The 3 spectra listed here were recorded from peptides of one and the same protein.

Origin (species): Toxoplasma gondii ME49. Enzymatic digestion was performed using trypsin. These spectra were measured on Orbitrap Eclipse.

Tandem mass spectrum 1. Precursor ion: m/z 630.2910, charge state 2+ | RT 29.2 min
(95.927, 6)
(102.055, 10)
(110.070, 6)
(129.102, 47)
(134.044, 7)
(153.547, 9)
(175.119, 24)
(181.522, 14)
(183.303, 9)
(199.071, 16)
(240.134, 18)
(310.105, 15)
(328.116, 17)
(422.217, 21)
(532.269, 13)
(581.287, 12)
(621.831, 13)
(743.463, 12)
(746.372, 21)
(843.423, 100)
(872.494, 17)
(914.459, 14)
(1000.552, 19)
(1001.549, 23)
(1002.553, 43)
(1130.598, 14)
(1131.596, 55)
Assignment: ESEAPDVEVER
Confidence: 0.99
Interpreted peaks: 102.055 a1, 175.119 y1, 199.071 b2-H2O, 328.116 b3-H2O, 422.217 y7++, 532.269 y4, 746.372 y6, 843.423 y7, 914.459 y8

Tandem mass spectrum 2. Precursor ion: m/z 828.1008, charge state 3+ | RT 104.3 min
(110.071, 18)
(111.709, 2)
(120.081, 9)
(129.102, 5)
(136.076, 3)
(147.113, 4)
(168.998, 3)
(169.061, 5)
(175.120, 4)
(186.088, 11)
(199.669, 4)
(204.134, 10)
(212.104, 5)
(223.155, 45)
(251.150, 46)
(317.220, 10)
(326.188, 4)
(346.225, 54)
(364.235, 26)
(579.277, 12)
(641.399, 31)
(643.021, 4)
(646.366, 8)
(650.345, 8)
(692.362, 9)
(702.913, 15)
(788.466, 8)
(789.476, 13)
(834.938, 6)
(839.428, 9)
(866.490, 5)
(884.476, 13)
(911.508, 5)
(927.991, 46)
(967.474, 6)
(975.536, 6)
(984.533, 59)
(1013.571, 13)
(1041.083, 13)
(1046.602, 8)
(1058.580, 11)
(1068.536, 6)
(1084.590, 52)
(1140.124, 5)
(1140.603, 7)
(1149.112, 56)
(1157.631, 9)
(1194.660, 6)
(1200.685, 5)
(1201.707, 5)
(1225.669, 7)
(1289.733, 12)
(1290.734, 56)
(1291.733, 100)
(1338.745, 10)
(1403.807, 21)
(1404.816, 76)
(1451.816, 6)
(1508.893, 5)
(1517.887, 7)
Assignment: GQESLLSVRPLSFTQFLSETSR
Confidence: 0.99
Interpreted peaks: 120.081 imm. F, 169.061 b2-NH3, 175.120 y1, 186.088 b2, 579.277 y5, 692.362 y6, 834.938 y14++, 839.428 y7, 884.476 y15++, 927.991 y16++, 975.536 y17-H2O++, 984.533 y17++, 1041.083 y18++, 1068.536 y9, 1084.590 y19++, 1140.603 y20-NH3++, 1149.112 y20++
Another precursor seems to contribute: HILPFGSLFPGGILGK (2+), giving 147.113 y1, 204.134 y2, 251.150 b2, 317.220 y3, 364.235 b3, 641.399 y7, 788.466 y8, 1289.733 y13

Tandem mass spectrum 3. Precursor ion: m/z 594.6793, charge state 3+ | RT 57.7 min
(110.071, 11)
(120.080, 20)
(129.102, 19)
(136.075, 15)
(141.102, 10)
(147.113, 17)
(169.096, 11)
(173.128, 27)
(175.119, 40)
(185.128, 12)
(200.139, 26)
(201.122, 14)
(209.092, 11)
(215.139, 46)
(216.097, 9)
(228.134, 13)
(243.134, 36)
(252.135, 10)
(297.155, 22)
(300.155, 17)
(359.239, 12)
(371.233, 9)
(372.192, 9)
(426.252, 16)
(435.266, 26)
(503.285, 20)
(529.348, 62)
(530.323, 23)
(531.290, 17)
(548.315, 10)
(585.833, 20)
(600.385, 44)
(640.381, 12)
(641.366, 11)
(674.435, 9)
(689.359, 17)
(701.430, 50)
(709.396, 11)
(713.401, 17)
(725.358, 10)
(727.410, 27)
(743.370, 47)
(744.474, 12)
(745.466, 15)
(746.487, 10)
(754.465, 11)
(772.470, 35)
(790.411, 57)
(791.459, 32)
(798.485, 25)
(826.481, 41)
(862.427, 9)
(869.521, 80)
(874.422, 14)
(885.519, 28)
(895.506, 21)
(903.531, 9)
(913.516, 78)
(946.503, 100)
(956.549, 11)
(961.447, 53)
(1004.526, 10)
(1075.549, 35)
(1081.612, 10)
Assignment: TVSRPVSVSPATAGLLAR
Confidence: 0.99
Interpreted peaks: 141.102 internal PA-CO, 169.096 internal PA, 173.128 a2, 175.119 y1, 185.128 internal LA, 201.122 b2, 359.239 y3, 426.252 b4-H2O, 435.266 y9++, 529.348 y5, 600.385 y6, 640.381 b6, 701.430 y7, 709.396 b7-H2O, 727.410 b7, 754.465 y8-H2O, 772.470 y8, 791.459 y16++, 798.485 a8, 826.481 b8, 869.521 y9, 885.519 a9, 895.506 b9-H2O, 913.516 b9, 956.549 y10, 1081.612 b11
Another precursor seems to contribute: IEGVTWGEAVK (2+), giving 147.113 y1, 243.134 b2, 300.155 b3, 503.285 y5, 689.359 y6, 743.370 b7, 790.411 y7, 946.503 y9, 1075.549 y10

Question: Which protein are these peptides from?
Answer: Uncharacterized protein (TGME49_258000, S8GBY4).

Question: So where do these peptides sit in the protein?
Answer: ESEAPDVEVER (522-532), TVSRPVSVSPATAGLLAR (927-944), GQESLLSVRPLSFTQFLSETSR (1008-1029).

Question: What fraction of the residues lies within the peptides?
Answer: 51 of 1271 amino acid residues (4%).